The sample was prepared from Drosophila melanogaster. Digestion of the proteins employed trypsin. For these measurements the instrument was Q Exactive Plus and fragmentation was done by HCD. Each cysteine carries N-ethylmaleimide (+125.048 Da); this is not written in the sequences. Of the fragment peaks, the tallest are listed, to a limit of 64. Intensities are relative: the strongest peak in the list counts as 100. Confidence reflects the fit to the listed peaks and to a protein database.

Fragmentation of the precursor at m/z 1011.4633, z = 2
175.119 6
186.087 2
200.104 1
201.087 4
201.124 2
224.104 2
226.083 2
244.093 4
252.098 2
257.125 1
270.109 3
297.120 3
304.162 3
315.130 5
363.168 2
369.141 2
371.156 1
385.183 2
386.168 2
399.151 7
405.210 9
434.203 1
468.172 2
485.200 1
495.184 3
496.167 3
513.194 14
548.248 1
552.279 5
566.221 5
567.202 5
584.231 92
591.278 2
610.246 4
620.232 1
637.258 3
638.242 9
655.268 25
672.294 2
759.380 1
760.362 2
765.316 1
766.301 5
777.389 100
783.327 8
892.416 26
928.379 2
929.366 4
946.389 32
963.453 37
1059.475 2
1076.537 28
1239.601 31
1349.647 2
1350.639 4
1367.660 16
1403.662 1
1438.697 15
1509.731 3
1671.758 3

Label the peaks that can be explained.
175.119 y1; 304.162 y2; 405.210 y3; 552.279 y4; 777.389 y6; 892.416 y7; 963.453 y8; 1076.537 y9; 1239.601 y10; 1367.660 y11; 1438.697 y12; 1509.731 y13; 270.109 b3; 399.151 b4; 513.194 b5; 584.231 b6; 655.268 b7; 783.327 b8; 946.389 b9; 1059.475 b10; 759.380 y6-H2O; 760.362 y6-NH3; 1349.647 y11-H2O; 1350.639 y11-NH3; 252.098 b3-H2O; 495.184 b5-H2O; 496.167 b5-NH3; 566.221 b6-H2O; 567.202 b6-NH3; 637.258 b7-H2O; 638.242 b7-NH3; 765.316 b8-H2O; 766.301 b8-NH3; 928.379 b9-H2O; 929.366 b9-NH3; 371.156 a4; 485.200 a5; 186.087 int. NA; 200.104 int. AQ; 201.087 int. AE; 226.083 int. EN-H2O; 244.093 int. EN; 257.125 int. NAA; 297.120 int. AEN-H2O; 315.130 int. AEN; 363.168 int. AQY; 385.183 int. NAAQ; 386.168 int. AENA; 434.203 int. AAQY

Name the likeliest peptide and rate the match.
[-17.0265]-QSAENAAQYIADPQFTER (confidence 0.99)

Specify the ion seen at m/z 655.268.
m/z 655.268 is labelled b7, which refers to the first 7 residues (QSAENAA), charge 1+.